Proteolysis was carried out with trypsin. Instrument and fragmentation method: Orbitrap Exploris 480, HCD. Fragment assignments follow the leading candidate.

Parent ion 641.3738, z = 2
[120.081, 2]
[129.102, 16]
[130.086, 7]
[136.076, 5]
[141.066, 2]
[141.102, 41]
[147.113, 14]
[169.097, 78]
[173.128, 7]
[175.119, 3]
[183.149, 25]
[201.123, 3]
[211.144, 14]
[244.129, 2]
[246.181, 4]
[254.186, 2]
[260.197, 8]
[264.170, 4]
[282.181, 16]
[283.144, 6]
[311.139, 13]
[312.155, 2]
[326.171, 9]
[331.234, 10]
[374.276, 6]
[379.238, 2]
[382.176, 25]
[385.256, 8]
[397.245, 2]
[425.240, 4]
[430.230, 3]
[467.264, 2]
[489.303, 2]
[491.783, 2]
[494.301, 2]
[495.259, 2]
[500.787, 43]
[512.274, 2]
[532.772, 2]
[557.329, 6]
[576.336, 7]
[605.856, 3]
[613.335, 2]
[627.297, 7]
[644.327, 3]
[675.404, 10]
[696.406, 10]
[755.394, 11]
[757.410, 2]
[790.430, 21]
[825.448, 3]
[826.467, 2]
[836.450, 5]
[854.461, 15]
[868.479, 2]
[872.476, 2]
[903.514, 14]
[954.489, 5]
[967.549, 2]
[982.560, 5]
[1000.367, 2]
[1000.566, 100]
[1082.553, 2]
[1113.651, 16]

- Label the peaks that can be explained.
  1000.566 [y9], 169.097 [b2], 500.787 [y9++], 141.102 [a2], 183.149 [internal-PL-CO], 790.430 [y7], 129.102 [y1-H2O], 282.181 [b3], 1113.651 [y10], 211.144 [internal-PL], 147.113 [y1], 903.514 [y8], 675.404 [y6], 326.171 [internal-PLD], 576.336 [y5], 627.297 [internal-PLDVSD], 130.086 [y1-NH3], 374.276 [y3], 557.329 [y10++], 982.560 [y9-H2O], 246.181 [y2], 264.170 [b3-H2O], 425.240 [internal-PLDV], 605.856 [y11++], 430.230 [internal-VSDK], 254.186 [a3], 489.303 [y4], 491.783 [y9-H2O++], 512.274 [internal-PLDVS], 244.129 [internal-DK], 379.238 [b4]

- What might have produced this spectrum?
  #1 APLPLDVSDKVK [very strong]

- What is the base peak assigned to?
  The annotation at m/z 1000.566 is y9, which stands for the last 9 residues (PLDVSDKVK), charge 1+.

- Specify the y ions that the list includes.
  y1, y2, y3, y4, y5, y6, y7, y8, y9, y10 and y11.

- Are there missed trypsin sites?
  No cut occurred after K10, so the count is 1.

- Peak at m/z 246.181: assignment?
  The ion y2 gives the peak at m/z 246.181; it corresponds to the last 2 residues (VK), charge 1+.